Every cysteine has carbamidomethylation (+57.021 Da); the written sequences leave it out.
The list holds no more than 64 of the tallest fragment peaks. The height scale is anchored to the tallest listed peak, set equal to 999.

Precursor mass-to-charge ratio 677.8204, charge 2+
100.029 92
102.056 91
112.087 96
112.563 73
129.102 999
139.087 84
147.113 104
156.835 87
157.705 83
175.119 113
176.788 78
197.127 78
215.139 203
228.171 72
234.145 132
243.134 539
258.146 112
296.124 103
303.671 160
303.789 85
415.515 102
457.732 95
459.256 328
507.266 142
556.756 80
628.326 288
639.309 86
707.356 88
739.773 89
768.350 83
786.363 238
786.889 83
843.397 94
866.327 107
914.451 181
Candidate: unidentified
Precursor neutral mass: 1353.626 Da

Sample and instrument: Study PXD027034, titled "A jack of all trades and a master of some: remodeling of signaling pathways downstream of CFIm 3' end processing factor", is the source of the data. Sample from Homo sapiens. Acquisition instrument: Q Exactive HF.